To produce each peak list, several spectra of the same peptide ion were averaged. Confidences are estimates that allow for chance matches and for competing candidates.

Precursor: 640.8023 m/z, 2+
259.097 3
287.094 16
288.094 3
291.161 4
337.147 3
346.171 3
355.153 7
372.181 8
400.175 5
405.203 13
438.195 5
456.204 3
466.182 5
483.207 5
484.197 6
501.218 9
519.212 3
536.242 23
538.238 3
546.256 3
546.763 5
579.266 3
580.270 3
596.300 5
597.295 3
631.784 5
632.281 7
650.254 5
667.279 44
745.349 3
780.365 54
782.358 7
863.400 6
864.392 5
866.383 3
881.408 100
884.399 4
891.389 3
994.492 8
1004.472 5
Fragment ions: 291.161: y3+ +SGK, 405.203: y4+ +N, 536.242: y5+ +M, 667.279: y6+ +M, 780.365: y7+ +L, 881.408: y8+ +T, 994.492: y9+ +I, 287.094: b3+ +GDN, 400.175: b4+ +I, 501.218: b5+ +T, 745.349: b7+ +LM, 519.212: y5-NH3+, 650.254: y6-NH3+, 863.400: y8-H2O+, 546.256: y10-NH3++, 483.207: b5-H2O+, 484.197: b5-NH3+, 596.300: b6-H2O+, 259.097: a3+, 372.181: a4+, 631.784: precursor-H2O++, 632.281: precursor-NH3++, 346.171: int(TLM), 288.094: b3+ isotope, 597.295: b6-H2O+ isotope, 864.392: y8-H2O+ isotope
Candidates:
* GDNITLMMNSGK (0.99)
Modified residues: none
Formula: C51H89N15O19S2

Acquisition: The sample comes from Zea mays. Note that fragmentation was by CID.